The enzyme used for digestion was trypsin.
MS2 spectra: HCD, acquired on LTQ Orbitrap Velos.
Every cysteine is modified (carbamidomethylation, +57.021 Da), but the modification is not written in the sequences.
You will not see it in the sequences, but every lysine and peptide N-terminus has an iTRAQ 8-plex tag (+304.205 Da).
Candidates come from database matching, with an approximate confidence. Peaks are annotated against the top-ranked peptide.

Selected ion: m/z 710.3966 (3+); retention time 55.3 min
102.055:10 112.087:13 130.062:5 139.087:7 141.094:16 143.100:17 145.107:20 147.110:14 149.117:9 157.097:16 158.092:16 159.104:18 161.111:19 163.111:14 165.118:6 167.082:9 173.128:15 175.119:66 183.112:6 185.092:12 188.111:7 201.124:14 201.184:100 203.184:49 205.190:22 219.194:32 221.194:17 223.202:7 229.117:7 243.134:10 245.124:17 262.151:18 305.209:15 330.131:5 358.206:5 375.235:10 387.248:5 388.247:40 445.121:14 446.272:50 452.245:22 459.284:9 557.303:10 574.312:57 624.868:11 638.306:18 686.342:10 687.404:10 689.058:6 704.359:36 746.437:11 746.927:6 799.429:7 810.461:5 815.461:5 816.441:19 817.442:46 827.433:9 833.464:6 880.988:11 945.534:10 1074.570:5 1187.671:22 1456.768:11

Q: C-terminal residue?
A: Arginine (R).

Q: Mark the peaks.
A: 175.119 y1, 574.312 b3-CH4SO, 446.272 y4, 817.442 y7, 704.359 y6, 452.245 b1, 816.441 b5-CH4SO, 262.151 y2, 245.124 y2-NH3, 158.092 y1-NH3, 305.209 intact tag, 112.087 imm. R-NH3, 746.437 y10++, 686.342 y6-H2O, 557.303 y5-H2O, 375.235 y3, 102.055 imm. E, 687.404 b4-CH4SO, 459.284 b2-CH4SO, 799.429 y7-H2O, 689.058 parent-CH4SO+++, 746.927 y10++ 13C, 330.131 internal EEA, 358.206 y3-NH3

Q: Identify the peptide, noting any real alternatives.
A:
1) M(ox)ADLEKLEEALSR: near certain